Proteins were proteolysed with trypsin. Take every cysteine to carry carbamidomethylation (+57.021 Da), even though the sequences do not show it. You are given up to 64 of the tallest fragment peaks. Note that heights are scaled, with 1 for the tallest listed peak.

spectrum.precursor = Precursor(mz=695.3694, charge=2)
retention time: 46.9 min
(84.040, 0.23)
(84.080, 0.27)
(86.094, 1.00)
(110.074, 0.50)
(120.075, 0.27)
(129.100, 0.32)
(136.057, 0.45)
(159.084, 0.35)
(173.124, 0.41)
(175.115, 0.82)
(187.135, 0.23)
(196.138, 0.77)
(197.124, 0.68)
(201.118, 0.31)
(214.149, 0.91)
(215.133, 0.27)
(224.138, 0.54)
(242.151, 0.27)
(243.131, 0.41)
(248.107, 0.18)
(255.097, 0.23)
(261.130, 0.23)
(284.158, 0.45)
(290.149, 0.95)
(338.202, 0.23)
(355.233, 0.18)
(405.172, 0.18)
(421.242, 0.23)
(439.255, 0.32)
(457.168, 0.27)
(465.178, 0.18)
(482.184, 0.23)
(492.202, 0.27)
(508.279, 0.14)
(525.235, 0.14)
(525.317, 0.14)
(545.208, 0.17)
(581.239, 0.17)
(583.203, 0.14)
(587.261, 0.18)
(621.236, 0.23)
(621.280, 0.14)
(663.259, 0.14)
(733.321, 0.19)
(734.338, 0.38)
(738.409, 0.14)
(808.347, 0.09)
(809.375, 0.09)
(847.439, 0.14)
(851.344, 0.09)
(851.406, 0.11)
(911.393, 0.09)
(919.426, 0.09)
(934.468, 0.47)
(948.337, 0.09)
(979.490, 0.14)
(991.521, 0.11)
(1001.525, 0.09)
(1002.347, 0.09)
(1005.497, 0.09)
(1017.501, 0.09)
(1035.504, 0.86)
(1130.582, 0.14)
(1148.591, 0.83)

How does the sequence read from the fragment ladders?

With m/z 695.3694 and charge 2+, the precursor has a neutral mass of 1388.724 Da.

The y series goes from the C-terminus, and its starting value is water plus a proton (19.018):
y1 175.115: +156.097 = R
y2 290.149: +115.034 = D
y3 405.172: +115.023 = D
y4 492.202: +87.030 = S
y5 621.236: +129.034 = E
y6 734.338: +113.102 = L/I
y7 847.439: +113.101 = L/I
y8 934.468: +87.029 = S
y9 1035.504: +101.036 = T
y10 1148.591: +113.087 = L/I
Last y ion to MH+: 241.14 = a gap (could be L/I + Q, in either order)

b ladder from the N-terminus, baseline proton = 1.007:
b2 242.151: +241.144 = a gap (could be L/I + Q, in either order)
b3 355.233: +113.082 = L/I

So far the sequence reads {241.144}LTSLLESDDR, with masses in place of the unread parts. L = Leu or Ile.

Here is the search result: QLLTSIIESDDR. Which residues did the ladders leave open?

- QL: calculated 241.143, observed 241.144
The whole peptide comes to 1388.715 Da, against 1388.724 measured.

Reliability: 99%
Assignments: 86.09 (Imm-L/I) | 175.12 (y1) | 214.15 (a2) | 224.14 (b2-H2O) | 242.15 (b2) | 243.13 (int IE) | 290.15 (y2) | 338.20 (b3-NH3) | 355.23 (b3) | 405.17 (y3) | 439.26 (b4-NH3) | 492.20 (y4) | 525.32 (b5-H2O) | 621.24 (y5) | 734.34 (y6) | 847.44 (y7) | 934.47 (y8) | 1017.50 (y9-H2O) | 1035.50 (y9) | 1130.58 (y10-H2O) | 1148.59 (y10)